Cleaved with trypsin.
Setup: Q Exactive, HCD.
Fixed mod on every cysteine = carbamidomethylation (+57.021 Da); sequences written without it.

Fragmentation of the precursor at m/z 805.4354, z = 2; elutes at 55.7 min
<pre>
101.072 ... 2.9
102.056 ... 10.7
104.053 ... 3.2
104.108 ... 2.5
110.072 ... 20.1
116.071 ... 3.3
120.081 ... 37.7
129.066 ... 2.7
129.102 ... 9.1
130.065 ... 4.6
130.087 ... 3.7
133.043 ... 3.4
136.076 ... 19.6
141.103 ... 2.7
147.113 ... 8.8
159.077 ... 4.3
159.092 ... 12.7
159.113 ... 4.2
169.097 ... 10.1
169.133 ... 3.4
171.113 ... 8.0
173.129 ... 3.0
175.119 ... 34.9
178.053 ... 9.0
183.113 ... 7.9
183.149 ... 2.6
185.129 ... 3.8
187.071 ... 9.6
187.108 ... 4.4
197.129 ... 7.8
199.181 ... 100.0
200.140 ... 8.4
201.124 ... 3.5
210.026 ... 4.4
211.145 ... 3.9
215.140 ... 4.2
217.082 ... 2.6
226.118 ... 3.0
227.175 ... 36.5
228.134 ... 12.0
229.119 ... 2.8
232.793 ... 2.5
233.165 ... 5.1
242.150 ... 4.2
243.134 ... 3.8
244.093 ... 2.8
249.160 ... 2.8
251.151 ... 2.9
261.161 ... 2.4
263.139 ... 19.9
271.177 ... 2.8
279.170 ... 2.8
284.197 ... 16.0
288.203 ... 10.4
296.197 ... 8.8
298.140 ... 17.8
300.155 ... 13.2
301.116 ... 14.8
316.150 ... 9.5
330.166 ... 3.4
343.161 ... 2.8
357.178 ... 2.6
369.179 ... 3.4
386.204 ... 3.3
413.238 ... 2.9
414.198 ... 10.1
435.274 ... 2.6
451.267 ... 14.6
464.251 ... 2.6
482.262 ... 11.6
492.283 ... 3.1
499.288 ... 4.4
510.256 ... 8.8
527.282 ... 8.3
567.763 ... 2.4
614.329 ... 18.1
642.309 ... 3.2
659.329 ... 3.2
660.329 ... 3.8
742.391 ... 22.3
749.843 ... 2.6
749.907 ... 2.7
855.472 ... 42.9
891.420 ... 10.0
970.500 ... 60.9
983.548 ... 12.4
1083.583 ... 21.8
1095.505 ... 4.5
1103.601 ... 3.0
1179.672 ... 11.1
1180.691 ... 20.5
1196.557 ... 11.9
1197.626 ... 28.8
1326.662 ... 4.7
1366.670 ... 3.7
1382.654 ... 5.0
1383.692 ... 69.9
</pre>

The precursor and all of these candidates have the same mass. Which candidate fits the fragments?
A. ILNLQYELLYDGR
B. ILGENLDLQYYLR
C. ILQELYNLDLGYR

ILGENLDLQYYLR, choice B. Matching b and y ions: 3 for A, 15 for B and 3 for C.

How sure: 0.99
Fragment annotation: immonium Q (101.072), immonium E (102.056), immonium Y (136.076), internal-GE-CO (159.077), internal-LG (171.113), y(1) (175.119), internal-GE (187.071), a(2) (199.181), internal-NL-CO (200.140), internal-LD-CO (201.124), b(2) (227.175), internal-NL (228.134), internal-LD (229.119), internal-LQ (242.150), internal-EN (244.093), y(2)-NH3 (271.177), b(3) (284.197), y(2) (288.203), internal-LGE (300.155), internal-GEN (301.116), internal-NLD (343.161), internal-ENL (357.178), b(4) (413.238), internal-LGEN (414.198), y(3) (451.267), a(5) (499.288), b(5)-NH3 (510.256), b(5) (527.282), y(4) (614.329), y(5) (742.391), y(6) (855.472), y(7) (970.500), y(8) (1083.583), y(9) (1197.626), y(10) (1326.662), y(11)-NH3 (1366.670), y(11) (1383.692)